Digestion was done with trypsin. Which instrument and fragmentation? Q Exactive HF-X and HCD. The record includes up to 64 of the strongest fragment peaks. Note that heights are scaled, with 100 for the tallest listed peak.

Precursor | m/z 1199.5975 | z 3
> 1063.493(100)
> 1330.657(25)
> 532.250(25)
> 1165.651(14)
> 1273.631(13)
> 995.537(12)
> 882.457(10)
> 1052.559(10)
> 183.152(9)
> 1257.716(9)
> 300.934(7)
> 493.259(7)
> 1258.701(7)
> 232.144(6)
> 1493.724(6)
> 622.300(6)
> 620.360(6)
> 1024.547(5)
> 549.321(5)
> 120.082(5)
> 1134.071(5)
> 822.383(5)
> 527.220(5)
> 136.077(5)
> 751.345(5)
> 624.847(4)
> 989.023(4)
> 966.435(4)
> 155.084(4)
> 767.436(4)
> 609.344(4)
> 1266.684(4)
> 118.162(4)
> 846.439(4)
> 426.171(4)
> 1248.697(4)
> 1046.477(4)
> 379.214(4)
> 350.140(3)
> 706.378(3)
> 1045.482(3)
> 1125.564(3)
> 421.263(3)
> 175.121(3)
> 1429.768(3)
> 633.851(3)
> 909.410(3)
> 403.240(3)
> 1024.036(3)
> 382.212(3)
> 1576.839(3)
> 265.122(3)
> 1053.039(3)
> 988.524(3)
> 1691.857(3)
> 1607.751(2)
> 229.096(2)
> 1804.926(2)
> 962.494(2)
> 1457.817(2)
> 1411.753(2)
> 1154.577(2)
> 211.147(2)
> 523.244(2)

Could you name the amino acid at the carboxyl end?
Arginine, i.e. R.

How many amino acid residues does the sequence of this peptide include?
33 amino acid residues.

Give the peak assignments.
175.121 is y1 | 232.144 is y2 | 379.214 is y3 | 493.259 is y4 | 622.300 is y5 | 751.345 is y6 | 822.383 is y7 | 909.410 is y8 | 966.435 is y9 | 1063.493 is y10 | 532.250 is y10(2+) | 1273.631 is y12 | 1330.657 is y13 | 1493.724 is y14 | 1607.751 is y15 | 421.263 is b4 | 549.321 is b5 | 620.360 is b6 | 767.436 is b7 | 882.457 is b8 | 995.537 is b9 | 1052.559 is b10 | 1165.651 is b11 | 1266.684 is b12 | 633.851 is b12(2+) | 1429.768 is b13 | 1576.839 is b14 | 1691.857 is b15 | 846.439 is b15(2+) | 1804.926 is b16 | 1134.071 is b20(2+) | 1045.482 is y10-H2O | 1046.477 is y10-NH3 | 523.244 is y10-H2O(2+) | 1248.697 is b12-H2O | 624.847 is b12-H2O(2+) | 1411.753 is b13-H2O | 706.378 is b13-H2O(2+) | 1125.564 is b20-NH3(2+) | 155.084 is internal GP | 183.152 is internal PI-CO | 211.147 is internal PI | 229.096 is internal NN | 265.122 is internal TY | 426.171 is internal YFD | 527.220 is internal TYFD | 120.082 is imm. F | 136.077 is imm. Y

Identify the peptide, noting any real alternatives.
AIVHQAFDLGITYFDLANNYGPIPGSAEENFGR (0.99)

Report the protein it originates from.
Aldo/keto reductase (KII88_02870, A0AB35FXR3, Leuconostoc gelidum), residues 46 to 78 (other genes whose proteins hold it: 2).

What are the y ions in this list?
y1, y2, y3, y4, y5, y6, y7, y8, y9, y10, y12, y13, y14 and y15.

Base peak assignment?
The annotation at m/z 1063.493 is y10, which stands for the last 10 residues (PGSAEENFGR), charge 1+.

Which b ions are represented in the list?
b4, b5, b6, b7, b8, b9, b10, b11, b12, b13, b14, b15, b16 and b20.